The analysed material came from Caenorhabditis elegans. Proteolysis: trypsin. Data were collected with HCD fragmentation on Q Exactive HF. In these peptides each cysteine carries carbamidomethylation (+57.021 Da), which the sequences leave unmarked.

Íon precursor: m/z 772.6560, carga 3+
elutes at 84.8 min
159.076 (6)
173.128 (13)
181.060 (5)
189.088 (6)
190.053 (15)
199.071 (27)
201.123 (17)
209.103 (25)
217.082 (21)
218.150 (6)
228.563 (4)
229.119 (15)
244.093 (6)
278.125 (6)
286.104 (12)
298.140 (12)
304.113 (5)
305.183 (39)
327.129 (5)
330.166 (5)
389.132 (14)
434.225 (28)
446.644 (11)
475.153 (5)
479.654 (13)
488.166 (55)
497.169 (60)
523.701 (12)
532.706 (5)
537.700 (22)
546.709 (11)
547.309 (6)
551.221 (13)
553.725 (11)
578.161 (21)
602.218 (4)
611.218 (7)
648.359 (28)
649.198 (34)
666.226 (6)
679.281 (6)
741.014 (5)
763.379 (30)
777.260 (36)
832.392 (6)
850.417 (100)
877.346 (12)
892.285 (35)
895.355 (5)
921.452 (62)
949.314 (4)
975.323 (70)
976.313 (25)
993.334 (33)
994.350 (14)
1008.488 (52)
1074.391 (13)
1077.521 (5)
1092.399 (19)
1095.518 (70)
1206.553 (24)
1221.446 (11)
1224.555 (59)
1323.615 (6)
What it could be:
  AHS[Phospho]SDAQDTVESSASDTLESAK | fair, 75%
  AHSS[Phospho]DAQDTVESSASDTLESAK | speculative, 25%
Localization is not certain.
Observed mass: 2314.946 Da
Fragment matches for the first candidate:
- y2 +AK, 218.150
- y3 +S, 305.183
- y4 +E, 434.225
- y5 +L, 547.309
- y6 +T, 648.359
- y7 +D, 763.379
- y8 +S, 850.417
- y9 +A, 921.452
- y10 +S, 1008.488
- y11 +S, 1095.518
- y12 +E, 1224.555
- y13 +V, 1323.615
- b2 +AH, 209.103
- b5 +S[Phospho]SD, 578.161
- b6 +A, 649.198
- b7 +Q, 777.260
- b7²⁺, 389.132
- b8 +D, 892.285
- b8²⁺, 446.644
- b9 +T, 993.334
- b9²⁺, 497.169
- b10 +V, 1092.399
- b10²⁺, 546.709
- b11 +E, 1221.446
- b11²⁺, 611.218
- y2-NH3, 201.123
- y11-H2O, 1077.521
- y12-H2O, 1206.553
- b3-H3PO4, 278.125
- b6-H3PO4, 551.221
- b7-H3PO4, 679.281
- b9-H3PO4, 895.355
- b9-H2O, 975.323
- b9-NH3, 976.313
- b9-H2O²⁺, 488.166
- b10-H2O, 1074.391
- b10-H2O²⁺, 537.700
- b11-H2O²⁺, 602.218
- internal SA, 159.076
- internal DT-CO, 189.088
- internal DT-H2O, 199.071
- internal DT, 217.082
- internal VE, 229.119
- internal QD, 244.093
- internal ESS-H2O, 286.104
- internal ESS, 304.113
- internal TVE, 330.166